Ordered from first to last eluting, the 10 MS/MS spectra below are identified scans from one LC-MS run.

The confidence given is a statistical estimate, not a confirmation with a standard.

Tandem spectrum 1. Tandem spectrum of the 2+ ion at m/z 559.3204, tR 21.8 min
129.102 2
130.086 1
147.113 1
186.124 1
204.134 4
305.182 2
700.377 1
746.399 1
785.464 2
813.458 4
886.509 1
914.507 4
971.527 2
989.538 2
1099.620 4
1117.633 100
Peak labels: parent = 1117.633; b8 = 813.458; b9 = 914.507; y2 = 204.134; b10 = 971.527; y1-H2O = 129.102; y3 = 305.182; a8 = 785.464; b7 = 700.377; a9 = 886.509; y2-H2O = 186.124; y1 = 147.113; y1-NH3 = 130.086
Peptide call: SLRQGGTLTGK
ID confidence: very likely
Bond coverage: 4 of 10
Protein: Histone deacetylase 5 (HDAC5, Q9UQL6)

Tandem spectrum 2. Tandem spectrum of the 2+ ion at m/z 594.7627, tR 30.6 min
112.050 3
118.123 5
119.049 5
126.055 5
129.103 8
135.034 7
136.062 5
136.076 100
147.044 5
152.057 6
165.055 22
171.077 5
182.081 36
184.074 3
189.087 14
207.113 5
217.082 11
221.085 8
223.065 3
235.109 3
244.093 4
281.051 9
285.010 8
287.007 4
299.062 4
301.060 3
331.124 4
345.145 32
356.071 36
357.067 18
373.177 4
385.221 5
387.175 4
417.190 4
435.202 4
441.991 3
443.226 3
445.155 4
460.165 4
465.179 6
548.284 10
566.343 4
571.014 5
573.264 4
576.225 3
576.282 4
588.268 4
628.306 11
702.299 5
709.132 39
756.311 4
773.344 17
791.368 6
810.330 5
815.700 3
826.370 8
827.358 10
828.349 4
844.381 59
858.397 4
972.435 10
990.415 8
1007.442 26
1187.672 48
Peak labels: Y immonium = 136.076; b8 = 844.381; y1 = 182.081; y2 = 345.145; b9 = 1007.442; b7 = 773.344; a2 = 189.087; b2 = 217.082; y8 = 972.435; b8-NH3 = 827.358; b8-H2O = 826.370; b9-NH3 = 990.415; b6 = 702.299; int AY-CO = 207.113; int KNAA = 385.221; b7-NH3 = 756.311; y7 = 858.397; int EN = 244.093; b3 = 331.124; b4 = 460.165; b7^2+ = 387.175; b5 = 588.268; int EKNA = 443.226; int AY = 235.109
Peptide call: SENEKNAAYY
ID confidence: near certain
Bond coverage: 8 of 9
Protein: Lysine-specific demethylase 9 (RSBN1, Q5VWQ0)

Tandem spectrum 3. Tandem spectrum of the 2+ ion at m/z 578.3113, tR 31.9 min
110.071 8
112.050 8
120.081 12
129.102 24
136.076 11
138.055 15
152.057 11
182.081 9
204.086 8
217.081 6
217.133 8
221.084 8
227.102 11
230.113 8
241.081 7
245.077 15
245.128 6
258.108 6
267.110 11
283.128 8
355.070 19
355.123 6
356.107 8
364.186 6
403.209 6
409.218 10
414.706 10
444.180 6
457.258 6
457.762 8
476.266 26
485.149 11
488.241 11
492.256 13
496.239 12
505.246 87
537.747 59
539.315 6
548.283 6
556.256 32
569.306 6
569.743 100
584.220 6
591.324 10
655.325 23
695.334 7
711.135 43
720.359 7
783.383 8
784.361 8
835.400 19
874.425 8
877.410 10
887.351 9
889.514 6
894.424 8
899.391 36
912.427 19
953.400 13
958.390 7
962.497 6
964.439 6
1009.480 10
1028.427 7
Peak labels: b8^2+ = 476.266; b2 = 267.110; H immonium = 110.071; b6 = 695.334; b5-H2O = 548.283; parent-H2O^2+ = 569.306; b7-H2O^2+ = 403.209; y7 = 889.514
Peptide call: HEVTVEKKW
ID confidence: very likely
Bond coverage: 3 of 8
Protein: Midasin (MDN1, Q9NU22)
Looks chimeric with: FPEEDKKTY [z=2] - y1 = 182.081; b2 = 245.128; y2 = 283.128; y4 = 539.315; y6 = 783.383; b7 = 874.425; y7 = 912.427; y8 = 1009.480

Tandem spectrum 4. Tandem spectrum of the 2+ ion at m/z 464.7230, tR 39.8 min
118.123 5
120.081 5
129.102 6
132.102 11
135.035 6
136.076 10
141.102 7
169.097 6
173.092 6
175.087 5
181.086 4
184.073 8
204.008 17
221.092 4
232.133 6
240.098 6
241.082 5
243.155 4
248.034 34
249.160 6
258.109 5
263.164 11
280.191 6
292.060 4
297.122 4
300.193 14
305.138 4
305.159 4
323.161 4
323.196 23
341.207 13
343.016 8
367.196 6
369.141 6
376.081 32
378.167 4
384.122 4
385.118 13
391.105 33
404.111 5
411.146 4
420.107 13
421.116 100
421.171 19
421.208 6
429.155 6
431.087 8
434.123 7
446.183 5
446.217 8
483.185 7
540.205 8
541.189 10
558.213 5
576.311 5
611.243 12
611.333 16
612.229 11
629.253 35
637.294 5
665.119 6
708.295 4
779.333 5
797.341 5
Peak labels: b6 = 629.253; y3 = 300.193; b6-H2O = 611.243; b6-NH3 = 612.229; y1 = 132.102; b5-NH3 = 541.189; b5-H2O = 540.205; b2-H2O = 240.098; b3-NH3 = 369.141; b8 = 797.341; b8-H2O = 779.333; b5 = 558.213; b2-NH3 = 241.082; b2 = 258.109; b7-H2O = 708.295
Peptide call: QEQGDAPAI
ID confidence: near certain
Bond coverage: 4 of 8
Protein: HLA class II histocompatibility antigen, DM alpha chain (HLA-DMA, P28067)

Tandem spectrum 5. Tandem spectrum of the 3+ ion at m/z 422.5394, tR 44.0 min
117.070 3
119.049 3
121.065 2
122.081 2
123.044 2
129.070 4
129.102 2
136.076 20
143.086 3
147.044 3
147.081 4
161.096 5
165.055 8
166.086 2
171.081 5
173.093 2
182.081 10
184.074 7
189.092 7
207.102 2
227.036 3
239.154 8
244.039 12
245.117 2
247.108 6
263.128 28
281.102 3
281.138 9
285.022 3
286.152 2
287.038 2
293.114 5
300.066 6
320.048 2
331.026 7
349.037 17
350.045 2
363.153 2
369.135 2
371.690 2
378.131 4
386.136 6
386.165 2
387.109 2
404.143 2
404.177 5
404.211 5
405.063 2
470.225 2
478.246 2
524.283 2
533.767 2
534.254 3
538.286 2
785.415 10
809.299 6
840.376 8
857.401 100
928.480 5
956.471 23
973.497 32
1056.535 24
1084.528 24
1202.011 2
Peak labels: b6 = 857.401; b8 = 1084.528; a8 = 1056.535; b7 = 956.471; Y immonium = 136.076; y1 = 182.081; b6-NH3 = 840.376; a7 = 928.480; y2-NH3 = 293.114; b8-NH3^2+ = 534.254; b5^2+ = 371.690; b7-NH3^2+ = 470.225; b2 = 286.152; b8-H2O^2+ = 533.767
Peptide call: REWNRDVQY
ID confidence: near certain
Bond coverage: 5 of 8
Protein: Signal recognition particle 19 kDa protein (SRP19, P09132)

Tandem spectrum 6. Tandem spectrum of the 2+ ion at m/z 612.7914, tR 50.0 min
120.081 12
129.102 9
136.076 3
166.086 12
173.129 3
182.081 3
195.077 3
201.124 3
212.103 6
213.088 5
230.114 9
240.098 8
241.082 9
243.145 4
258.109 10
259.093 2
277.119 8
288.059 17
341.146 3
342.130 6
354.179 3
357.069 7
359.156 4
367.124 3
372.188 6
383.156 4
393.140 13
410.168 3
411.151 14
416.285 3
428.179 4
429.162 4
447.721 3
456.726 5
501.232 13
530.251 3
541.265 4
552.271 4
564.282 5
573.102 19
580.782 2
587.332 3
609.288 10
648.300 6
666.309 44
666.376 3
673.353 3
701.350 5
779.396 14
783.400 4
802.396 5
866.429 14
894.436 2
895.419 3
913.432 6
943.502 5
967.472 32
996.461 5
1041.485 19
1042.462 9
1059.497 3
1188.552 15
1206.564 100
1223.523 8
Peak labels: y6 = 666.309; y9 = 967.472; b10-H2O = 1041.485; y8 = 866.429; y7 = 779.396; F immonium = 120.081; y1 = 166.086; y5 = 609.288; b2 = 258.109; b2-NH3 = 241.082; a2 = 230.114; b10-NH3 = 1042.462; b2-H2O = 240.098; y2-H2O = 277.119; y6-H2O = 648.300; b3-NH3 = 342.130; b9-NH3 = 913.432; int GGKE = 372.188; b9-H2O^2+ = 456.726; b4-NH3 = 429.162; b8-H2O = 783.400; b4-H2O = 428.179; y4 = 552.271; b5-H2O = 541.265; b3 = 359.156; int GGK = 243.145; int SL = 201.124; int SL-CO = 173.129; b3-H2O = 341.146; b10^2+ = 530.251; b10 = 1059.497; int EE = 259.093
Peptide call: QETSLGGKEEF
ID confidence: near certain
Bond coverage: 7 of 10
Protein: Polymeric immunoglobulin receptor (PIGR, P01833)

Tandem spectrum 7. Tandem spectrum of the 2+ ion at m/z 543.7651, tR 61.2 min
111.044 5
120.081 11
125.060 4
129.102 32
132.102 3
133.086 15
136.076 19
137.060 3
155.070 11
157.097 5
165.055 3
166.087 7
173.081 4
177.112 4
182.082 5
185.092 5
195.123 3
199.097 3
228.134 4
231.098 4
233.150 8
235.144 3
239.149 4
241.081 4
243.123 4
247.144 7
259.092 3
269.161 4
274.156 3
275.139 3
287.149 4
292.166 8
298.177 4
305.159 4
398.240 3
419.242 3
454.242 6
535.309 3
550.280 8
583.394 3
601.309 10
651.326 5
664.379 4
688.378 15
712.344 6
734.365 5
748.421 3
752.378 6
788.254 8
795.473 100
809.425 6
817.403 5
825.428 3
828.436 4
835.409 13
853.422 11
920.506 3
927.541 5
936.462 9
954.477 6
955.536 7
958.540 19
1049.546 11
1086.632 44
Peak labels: F immonium = 120.081; y5 = 601.309; y6-NH3 = 712.344; y4 = 454.242; b2-H2O = 241.081; y2 = 269.161; a2 = 231.098; y7 = 828.436; b2 = 259.092; y1 = 132.102
Peptide call: EEVQFGQHL
ID confidence: very likely
Bond coverage: 5 of 8
Protein: Ribosomal oxygenase 1 (RIOX1, Q9H6W3)

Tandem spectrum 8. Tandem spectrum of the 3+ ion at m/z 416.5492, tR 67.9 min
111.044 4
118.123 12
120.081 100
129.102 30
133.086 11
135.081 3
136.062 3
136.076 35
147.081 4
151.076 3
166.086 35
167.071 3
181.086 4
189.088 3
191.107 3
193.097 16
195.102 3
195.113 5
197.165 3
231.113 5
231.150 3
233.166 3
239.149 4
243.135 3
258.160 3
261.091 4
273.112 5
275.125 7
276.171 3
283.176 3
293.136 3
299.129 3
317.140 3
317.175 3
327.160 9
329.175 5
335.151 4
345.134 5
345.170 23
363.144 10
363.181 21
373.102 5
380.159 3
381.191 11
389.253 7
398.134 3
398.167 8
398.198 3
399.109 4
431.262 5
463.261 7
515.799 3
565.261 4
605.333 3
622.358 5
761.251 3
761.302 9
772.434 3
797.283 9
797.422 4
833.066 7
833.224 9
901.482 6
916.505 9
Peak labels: F immonium = 120.081; y1 = 166.086; Y immonium = 136.076; b3 = 389.253; b2 = 276.171; b2-H2O = 258.160; b7-H2O = 772.434; b5 = 605.333
Peptide call: KFLESKGYEF
ID confidence: very likely
Bond coverage: 4 of 9
Protein: Glutamine--fructose-6-phosphate aminotransferase [isomerizing] 2 (GFPT2, O94808)

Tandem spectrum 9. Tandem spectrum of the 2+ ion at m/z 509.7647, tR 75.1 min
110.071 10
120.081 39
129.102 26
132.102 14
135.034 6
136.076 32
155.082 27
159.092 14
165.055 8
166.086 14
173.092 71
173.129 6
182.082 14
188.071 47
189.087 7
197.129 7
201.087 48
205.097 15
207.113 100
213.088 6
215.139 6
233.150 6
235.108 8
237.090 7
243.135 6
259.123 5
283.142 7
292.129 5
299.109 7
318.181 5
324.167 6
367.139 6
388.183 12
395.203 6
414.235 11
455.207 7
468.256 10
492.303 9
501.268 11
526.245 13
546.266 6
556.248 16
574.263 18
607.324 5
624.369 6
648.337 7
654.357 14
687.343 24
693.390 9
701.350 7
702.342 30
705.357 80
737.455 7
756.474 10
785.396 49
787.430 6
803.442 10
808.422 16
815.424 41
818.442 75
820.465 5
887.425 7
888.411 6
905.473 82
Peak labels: y6 = 705.357; y7 = 818.442; a2 = 173.092; b2 = 201.087; y6-H2O = 687.343; y1 = 132.102; W immonium = 159.092; int GDKS = 388.183; int IGDK = 414.235; y5 = 648.337; b7 = 701.350; b8 = 887.425; y2 = 318.181
Peptide call: AEIGDKSWL
ID confidence: near certain
Bond coverage: 5 of 8
Protein: Platelet-activating factor acetylhydrolase (PLA2G7, Q13093)

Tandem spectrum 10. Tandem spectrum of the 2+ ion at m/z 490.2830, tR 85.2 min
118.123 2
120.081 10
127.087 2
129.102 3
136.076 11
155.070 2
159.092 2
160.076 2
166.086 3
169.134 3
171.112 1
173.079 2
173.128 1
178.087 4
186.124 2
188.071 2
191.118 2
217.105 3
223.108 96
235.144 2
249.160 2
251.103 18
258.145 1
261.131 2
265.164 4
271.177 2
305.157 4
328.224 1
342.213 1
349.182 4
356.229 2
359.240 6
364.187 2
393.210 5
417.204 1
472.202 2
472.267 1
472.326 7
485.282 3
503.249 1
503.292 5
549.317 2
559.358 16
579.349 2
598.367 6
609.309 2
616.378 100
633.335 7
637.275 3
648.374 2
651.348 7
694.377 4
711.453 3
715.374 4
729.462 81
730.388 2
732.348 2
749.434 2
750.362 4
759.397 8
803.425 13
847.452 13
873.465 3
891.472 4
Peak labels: y6 = 616.378; a2 = 223.108; y7 = 729.462; b2 = 251.103; y5 = 559.358; Y immonium = 136.076; y4 = 472.326; y6-H2O = 598.367; y3 = 359.240; y7-H2O = 711.453; y7-H2O^2+ = 356.229; y2-NH3 = 271.177; b3 = 364.187; y3-NH3 = 342.213; int LGS = 258.145; int LG = 171.112
Peptide call: SYLGSIARL
ID confidence: near certain
Bond coverage: 5 of 8
Protein: Choline/ethanolamine transporter FLVCR2 (FLVCR2, Q9UPI3)

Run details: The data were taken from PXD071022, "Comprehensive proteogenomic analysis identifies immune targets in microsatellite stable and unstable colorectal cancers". The sample originates from Homo sapiens. Experimental condition: material: primary tumor tissue (sigmoid colon); clinical group: colon adenocarcinoma; extract: HLA class I peptides (W6/32 immunoprecipitation). Keep in mind that nobody digested this sample with a protease before measuring it. The data come from Orbitrap Ascend.